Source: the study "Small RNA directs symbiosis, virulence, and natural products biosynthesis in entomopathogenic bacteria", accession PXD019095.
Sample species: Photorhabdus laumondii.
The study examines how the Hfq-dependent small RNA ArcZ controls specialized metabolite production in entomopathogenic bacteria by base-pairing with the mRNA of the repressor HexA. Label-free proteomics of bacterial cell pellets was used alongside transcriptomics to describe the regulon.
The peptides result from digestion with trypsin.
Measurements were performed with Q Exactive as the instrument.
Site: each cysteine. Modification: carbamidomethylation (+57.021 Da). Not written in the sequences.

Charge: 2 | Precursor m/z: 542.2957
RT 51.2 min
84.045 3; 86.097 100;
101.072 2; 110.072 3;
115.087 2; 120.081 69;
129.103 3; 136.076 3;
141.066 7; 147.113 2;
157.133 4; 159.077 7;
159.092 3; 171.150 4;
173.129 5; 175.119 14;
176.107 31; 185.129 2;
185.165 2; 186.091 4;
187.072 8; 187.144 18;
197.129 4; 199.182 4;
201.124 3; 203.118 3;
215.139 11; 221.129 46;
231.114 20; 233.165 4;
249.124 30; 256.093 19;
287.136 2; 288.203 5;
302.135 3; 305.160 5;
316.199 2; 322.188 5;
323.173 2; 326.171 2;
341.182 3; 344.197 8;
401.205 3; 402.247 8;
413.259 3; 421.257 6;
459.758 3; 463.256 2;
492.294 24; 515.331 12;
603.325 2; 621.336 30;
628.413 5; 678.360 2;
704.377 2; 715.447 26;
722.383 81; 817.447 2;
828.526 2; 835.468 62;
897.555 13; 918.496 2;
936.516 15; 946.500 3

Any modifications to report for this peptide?
None.

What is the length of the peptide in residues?
9 residues in total.

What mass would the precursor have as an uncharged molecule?
1082.577 Da, calculated as (m/z − 1.00728) × 2.

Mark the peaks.
mz,ion
84.045,imm(E-H2O)
86.097,imm(L/I)
120.081,imm(F)
175.119,y1
187.144,int. TI-CO
197.129,int. TI-H2O
215.139,int. TI
221.129,a2
231.114,b2-H2O
249.124,b2
302.135,int. TEA
305.160,y2-NH3
322.188,y2
344.197,b3-H2O
401.205,int. TEAV
421.257,y3
459.758,y8-H2O++
463.256,b4
492.294,y4
603.325,y5-H2O
621.336,y5
704.377,y6-H2O
722.383,y6
835.468,y7
936.516,y8

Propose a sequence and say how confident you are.
FTITEAVFR
Est. probability: 0.99
Alternatives: nothing close

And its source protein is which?
Chromosome partition protein MukE (mukE, Q7N6B8), residues 169 to 177.

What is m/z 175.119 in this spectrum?
Peak at m/z 175.119, assigned y1: the last residue (R), charge 1+.

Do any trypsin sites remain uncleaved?
None were missed.